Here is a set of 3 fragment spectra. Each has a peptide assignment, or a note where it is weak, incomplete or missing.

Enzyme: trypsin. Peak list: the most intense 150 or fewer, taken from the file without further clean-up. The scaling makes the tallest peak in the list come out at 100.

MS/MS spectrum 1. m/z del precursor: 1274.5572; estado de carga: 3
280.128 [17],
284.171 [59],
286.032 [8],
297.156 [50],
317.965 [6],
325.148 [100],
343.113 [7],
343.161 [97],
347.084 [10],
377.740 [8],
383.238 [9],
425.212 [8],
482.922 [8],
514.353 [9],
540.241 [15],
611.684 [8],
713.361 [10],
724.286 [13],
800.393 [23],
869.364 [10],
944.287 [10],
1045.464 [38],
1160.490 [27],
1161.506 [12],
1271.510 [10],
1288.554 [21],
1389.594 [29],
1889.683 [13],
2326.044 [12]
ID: ENVAPNNVDNSQINSGSGGTTGSTMTQDNMSSNEVHK
ID confidence: 0.90
Marked peaks: 325.148 = b3-H2O; 343.161 = b3; 284.171 = y2; 1045.464 = y9; 1389.594 = y12; 1160.490 = y10; 800.393 = y7; 1288.554 = y11; 540.241 = int. PNNVD; 1271.510 = y11-NH3; 713.361 = y6; 383.238 = y3; 425.212 = int. PNNV

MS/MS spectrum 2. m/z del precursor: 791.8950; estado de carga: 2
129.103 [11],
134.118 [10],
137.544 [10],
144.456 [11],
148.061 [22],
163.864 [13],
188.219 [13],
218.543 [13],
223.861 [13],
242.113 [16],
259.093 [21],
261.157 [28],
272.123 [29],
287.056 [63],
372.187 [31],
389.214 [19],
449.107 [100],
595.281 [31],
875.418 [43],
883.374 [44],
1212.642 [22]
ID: GDVVSHIASDNVQGGK
ID confidence: 0.90
Marked peaks: 875.418 = y9; 595.281 = b6; 372.187 = y4-NH3; 272.123 = b3; 261.157 = y3; 389.214 = y4; 129.103 = y1-H2O

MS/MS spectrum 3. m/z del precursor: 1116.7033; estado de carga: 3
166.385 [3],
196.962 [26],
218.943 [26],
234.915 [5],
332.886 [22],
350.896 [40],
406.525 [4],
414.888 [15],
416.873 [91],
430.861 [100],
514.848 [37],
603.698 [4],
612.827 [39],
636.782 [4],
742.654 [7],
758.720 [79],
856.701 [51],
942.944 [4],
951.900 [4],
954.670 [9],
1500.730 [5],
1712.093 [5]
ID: none found